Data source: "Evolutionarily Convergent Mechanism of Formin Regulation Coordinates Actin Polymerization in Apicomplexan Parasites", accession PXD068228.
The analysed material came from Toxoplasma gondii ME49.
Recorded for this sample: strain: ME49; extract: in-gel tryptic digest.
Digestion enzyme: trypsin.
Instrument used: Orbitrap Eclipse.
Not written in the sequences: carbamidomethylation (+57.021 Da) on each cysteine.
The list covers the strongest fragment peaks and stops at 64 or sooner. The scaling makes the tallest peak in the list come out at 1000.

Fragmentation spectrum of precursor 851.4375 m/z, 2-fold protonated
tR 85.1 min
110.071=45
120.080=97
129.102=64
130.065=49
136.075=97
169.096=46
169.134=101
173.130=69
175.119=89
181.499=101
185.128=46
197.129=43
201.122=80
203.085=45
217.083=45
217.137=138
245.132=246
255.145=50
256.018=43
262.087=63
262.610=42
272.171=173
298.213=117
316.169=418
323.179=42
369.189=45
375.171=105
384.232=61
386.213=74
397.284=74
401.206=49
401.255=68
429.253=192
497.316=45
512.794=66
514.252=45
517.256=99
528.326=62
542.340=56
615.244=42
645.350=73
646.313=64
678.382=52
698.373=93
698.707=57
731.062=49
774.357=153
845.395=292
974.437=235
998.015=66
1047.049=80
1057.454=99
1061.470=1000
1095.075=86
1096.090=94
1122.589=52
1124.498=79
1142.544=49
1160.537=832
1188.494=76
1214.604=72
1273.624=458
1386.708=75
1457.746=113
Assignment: LMALLVSEAQEMNPR, 99%
Elemental formula: C72H124N20O23S2
Mass error: +0.9 ppm
Matched intensity: 66%
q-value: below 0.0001
Species: Toxoplasma gondii
Stretches of unproven order: L1-M2, Q10-E11
What each peak is:
y1 175.119
y2 272.171
y3 386.213
y4 517.256
y6 774.357
y7 845.395
y8 974.437
y9 1061.470
y10 1160.537
y11 1273.624
y12 1386.708
y13 1457.746
b2 245.132
b3 316.169
b4 429.253
b5 542.340
y2-NH3 255.145
y3-NH3 369.189
a2 217.137
a4 401.255
internal-AL 185.128
internal-MA 203.085
internal-SE 217.083
internal-ALL 298.213
internal-ALLV 397.284